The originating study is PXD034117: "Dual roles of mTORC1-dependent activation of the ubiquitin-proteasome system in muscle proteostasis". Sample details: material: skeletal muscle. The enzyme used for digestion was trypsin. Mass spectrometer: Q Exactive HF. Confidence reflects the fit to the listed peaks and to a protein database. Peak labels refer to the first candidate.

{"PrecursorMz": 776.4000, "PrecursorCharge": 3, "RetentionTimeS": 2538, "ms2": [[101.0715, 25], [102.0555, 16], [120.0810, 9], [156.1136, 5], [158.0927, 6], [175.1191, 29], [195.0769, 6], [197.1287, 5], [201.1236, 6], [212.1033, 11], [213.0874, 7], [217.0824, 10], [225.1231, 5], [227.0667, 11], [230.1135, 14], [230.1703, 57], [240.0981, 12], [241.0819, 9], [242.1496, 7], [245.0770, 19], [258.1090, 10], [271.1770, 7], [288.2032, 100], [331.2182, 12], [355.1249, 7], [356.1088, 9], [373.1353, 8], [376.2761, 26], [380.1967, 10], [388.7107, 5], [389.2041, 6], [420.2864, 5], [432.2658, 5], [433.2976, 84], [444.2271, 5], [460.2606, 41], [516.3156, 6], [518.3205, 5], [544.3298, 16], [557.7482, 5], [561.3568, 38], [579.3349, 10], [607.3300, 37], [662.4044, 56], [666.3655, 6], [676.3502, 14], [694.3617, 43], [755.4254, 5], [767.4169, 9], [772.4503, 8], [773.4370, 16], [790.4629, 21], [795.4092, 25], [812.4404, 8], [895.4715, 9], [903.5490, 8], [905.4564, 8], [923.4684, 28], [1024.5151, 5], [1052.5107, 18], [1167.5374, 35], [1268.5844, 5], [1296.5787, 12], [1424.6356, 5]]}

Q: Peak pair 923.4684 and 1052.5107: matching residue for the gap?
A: Peak-to-peak difference 129.0423; matches glutamate (E), residue mass 129.0426.

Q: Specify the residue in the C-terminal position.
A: Lysine (K).

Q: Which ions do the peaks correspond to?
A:
* 376.2761 = y1 +K(+229.16)
* 433.2976 = y2 +G
* 561.3568 = y3 +Q
* 662.4044 = y4 +T
* 790.4629 = y5 +Q
* 903.5490 = y6 +L
* 331.2182 = b1 +(+229.16)-T
* 460.2606 = b2 +E
* 607.3300 = b3 +F
* 694.3617 = b4 +S
* 795.4092 = b5 +T
* 923.4684 = b6 +Q
* 1052.5107 = b7 +E
* 1167.5374 = b8 +D
* 1296.5787 = b9 +E
* 1424.6356 = b10 +Q
* 544.3298 = y3-NH3
* 772.4503 = y5-H2O
* 773.4370 = y5-NH3
* 676.3502 = b4-H2O
* 905.4564 = b6-H2O
* 432.2658 = a2
* 579.3349 = a3
* 666.3655 = a4
* 767.4169 = a5
* 895.4715 = a6
* 1024.5151 = a7
* 1268.5844 = a9
* 212.1033 = int TQ-H2O
* 217.0824 = int ED-CO
* 227.0667 = int ED-H2O
* 230.1135 = int TQ
* 240.0981 = int QE-H2O
* 242.1496 = int QL
* 245.0770 = int ED
* 258.1090 = int QE
* 355.1249 = int QED-H2O
* 373.1353 = int QED
* 101.0715 = imm. Q
* 102.0555 = imm. E
* 120.0810 = imm. F
* 230.1703 = whole tag

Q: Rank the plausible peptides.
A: (+229.16)-TEFSTQEDEQLQTQGK(+229.16), probability 99%

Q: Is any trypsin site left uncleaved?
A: The peptide contains none.

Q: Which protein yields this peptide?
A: Phytanoyl-CoA dioxygenase domain-containing protein 1 (Phyhd1, Q9DB26), residues 51 to 66.